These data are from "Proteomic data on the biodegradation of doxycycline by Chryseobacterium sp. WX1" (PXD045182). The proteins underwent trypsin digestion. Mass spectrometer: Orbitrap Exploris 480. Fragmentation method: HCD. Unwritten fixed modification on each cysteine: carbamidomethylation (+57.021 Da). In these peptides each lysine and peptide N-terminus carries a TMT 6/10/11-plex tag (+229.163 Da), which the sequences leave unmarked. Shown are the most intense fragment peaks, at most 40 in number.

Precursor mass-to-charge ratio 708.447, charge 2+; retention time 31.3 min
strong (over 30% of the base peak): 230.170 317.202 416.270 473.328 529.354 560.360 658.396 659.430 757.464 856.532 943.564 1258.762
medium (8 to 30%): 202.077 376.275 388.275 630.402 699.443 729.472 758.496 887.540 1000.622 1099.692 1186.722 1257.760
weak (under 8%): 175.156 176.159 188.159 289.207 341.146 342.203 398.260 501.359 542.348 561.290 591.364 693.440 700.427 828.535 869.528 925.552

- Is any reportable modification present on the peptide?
  No modification to report.

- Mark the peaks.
  230.170  cleaved tag
289.207  a1
317.202  b1
342.203  internal-VIE
376.275  y1
388.275  a2
398.260  b2-H2O
416.270  b2
473.328  y2
501.359  a3
529.354  b3
542.348  y3-H2O
560.360  y3
630.402  a4
658.396  b4
659.430  y4
699.443  p-H2O²⁺
729.472  a5
757.464  b5
758.496  y5
828.535  a6
856.532  b6
869.528  y6-H2O
887.540  y6
925.552  b7-H2O
943.564  b7
1000.622  y7
1099.692  y8

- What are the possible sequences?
  SVIEVVSPK
Match probability: 99%

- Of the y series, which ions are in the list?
  y1, y2, y3, y4, y5, y6, y7 and y8.

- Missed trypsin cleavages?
  No.

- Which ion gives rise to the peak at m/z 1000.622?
  The signal at m/z 1000.622 is annotated y7: the last 7 residues (IEVVSPK), charge 1+.